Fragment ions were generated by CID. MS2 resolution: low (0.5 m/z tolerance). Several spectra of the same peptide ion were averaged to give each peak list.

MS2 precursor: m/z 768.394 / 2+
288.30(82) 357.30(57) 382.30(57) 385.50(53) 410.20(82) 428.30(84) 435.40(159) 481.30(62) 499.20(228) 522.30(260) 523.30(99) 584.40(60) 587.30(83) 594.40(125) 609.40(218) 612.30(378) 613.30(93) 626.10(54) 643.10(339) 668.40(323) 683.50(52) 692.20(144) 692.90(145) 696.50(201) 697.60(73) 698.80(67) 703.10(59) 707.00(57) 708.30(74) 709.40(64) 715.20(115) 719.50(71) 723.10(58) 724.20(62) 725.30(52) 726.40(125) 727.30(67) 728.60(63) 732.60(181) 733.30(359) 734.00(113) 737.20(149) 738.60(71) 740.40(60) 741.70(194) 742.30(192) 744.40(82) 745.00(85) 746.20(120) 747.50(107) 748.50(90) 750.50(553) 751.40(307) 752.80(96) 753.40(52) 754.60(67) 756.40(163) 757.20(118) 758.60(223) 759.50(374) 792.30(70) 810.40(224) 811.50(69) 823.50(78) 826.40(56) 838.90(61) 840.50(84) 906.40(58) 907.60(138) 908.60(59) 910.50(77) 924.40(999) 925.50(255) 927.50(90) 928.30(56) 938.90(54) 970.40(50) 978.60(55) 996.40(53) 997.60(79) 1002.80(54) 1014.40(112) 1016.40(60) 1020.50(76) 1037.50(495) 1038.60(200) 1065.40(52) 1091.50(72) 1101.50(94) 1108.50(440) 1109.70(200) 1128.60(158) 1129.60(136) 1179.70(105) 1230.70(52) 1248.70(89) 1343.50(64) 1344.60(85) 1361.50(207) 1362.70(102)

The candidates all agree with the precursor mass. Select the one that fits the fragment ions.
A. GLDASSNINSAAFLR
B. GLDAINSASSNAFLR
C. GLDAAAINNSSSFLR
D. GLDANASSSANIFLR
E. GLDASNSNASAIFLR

C.

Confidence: 99%
Annotation:
924.40	y8
1037.50	y9
1108.50	y10
612.30	b7
759.50	precursor-H2O^2+
522.30	y4
925.50	y8 13C
499.20	b6
810.40	y7
609.40	y5
1361.50	b14
1109.70	y10 13C
1038.60	y9 13C
726.40	b8
1014.40	b11
1179.70	y11
1362.70	b14 13C
523.30	y4 13C
1101.50	b12
613.30	b7 13C
927.50	b10
1248.70	b13
1344.60	b14-NH3
840.50	b9
428.30	b5
288.30	y2
410.20	b5-H2O
1020.50	y9-NH3
708.30	b8-H2O
1091.50	y10-NH3
792.30	y7-H2O
811.50	y7 13C
727.30	b8 13C
481.30	b6-H2O
584.40	a7
906.40	y8-H2O
996.40	b11-H2O
683.50	y13^2+